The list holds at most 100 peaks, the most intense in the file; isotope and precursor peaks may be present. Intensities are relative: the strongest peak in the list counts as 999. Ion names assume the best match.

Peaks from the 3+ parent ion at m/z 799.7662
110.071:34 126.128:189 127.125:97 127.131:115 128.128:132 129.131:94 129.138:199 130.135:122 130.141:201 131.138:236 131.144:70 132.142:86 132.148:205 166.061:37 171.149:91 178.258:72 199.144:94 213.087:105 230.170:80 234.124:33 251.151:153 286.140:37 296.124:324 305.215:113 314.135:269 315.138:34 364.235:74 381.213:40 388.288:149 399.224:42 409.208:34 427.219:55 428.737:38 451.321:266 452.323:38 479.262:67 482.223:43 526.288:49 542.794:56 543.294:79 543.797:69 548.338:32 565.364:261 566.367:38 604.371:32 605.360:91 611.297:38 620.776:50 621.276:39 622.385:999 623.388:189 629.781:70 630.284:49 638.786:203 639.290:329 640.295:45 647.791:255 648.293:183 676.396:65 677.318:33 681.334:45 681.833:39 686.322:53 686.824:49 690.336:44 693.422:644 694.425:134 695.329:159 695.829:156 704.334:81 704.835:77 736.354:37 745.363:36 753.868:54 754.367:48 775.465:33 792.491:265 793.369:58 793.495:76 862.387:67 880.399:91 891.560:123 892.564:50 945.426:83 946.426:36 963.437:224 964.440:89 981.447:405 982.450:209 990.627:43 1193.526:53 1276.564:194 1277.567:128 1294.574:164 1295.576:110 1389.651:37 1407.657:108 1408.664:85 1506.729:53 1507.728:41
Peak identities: y1 +K(tmtpro) (451.32) | y2 +N (565.36) | y3 +G (622.39) | y4 +A (693.42) | y5 +V (792.49) | y6 +V (891.56) | y7 +V (990.63) | b2 +IH (251.15) | b3 +L (364.24) | b4 +D (479.26) | b5 +C(cam) (639.29) | b7 +PG (793.37) | b8 +S (880.40) | b9 +T (981.45) | b11 +PD (1193.53) | b12 +T (1294.57) | b12++ (647.79) | b13 +I (1407.66) | b13++ (704.33) | b14 +V (1506.73) | b14++ (753.87) | y2-NH3 (548.34) | y3-H2O (604.37) | y3-NH3 (605.36) | y4-NH3 (676.40) | y5-NH3 (775.47) | b8-H2O (862.39) | b9-H2O (963.44) | b9-H2O++ (482.22) | b12-H2O (1276.56) | b12-H2O++ (638.79) | b13-H2O (1389.65) | b13-H2O++ (695.33) | a5 (611.30) | internal VV-CO (171.15) | internal VV (199.14) | internal PD (213.09) | internal STP (286.14) | internal TPD-H2O (296.12) | internal TPD (314.14) | internal PDTI (427.22) | internal PDTIV (526.29) | imm(H) (110.07) | tag ion (305.22) | tag reporter (126.13) | tag reporter (127.13) | tag reporter (127.13) | tag reporter (128.13) | tag reporter (129.13) | tag reporter (129.14) | tag reporter (130.14) | tag reporter (130.14) | tag reporter (131.14) | tag reporter (131.14) | tag reporter (132.14) | tag reporter (132.15) | internal TPD iso1 (315.14) | y1 iso1 (452.32) | y2 iso1 (566.37) | y3 iso1 (623.39) | b5 iso1 (640.30) | b12++ iso1 (648.29) | y4 iso1 (694.43) | b13-H2O++ iso1 (695.83) | b13++ iso1 (704.84) | b14++ iso1 (754.37) | y5 iso1 (793.50) | y6 iso1 (892.56) | b9-H2O iso1 (964.44) | b9 iso1 (982.45) | b12-H2O iso1 (1277.57) | b12 iso1 (1295.58) | b13 iso1 (1408.66) | b14 iso1 (1507.73)
Possible peptides:
1) IHLDC(cam)PGSTPDTIVVVAGNK(tmtpro): firm
Chemical formula: C98[13C]7H174N26[15N]2O33S
Theoretical neutral mass: 2396.2694 Da
Share of listed intensity explained: 88%
Cleavages seen: 16 of 19
Protein match: Myosin-binding protein C, cardiac-type (Mybpc3, Q3UIK0)

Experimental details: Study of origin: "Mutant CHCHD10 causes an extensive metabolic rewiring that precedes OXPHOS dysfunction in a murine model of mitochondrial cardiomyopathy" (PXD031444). Species of origin: Mus musculus. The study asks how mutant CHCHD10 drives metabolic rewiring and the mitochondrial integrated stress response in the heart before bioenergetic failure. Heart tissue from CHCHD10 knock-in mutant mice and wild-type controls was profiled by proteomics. The sample: material: heart. Proteins were subjected to digestion with trypsin. Instrument used: Orbitrap Fusion Lumos. Fragmentation used: HCD.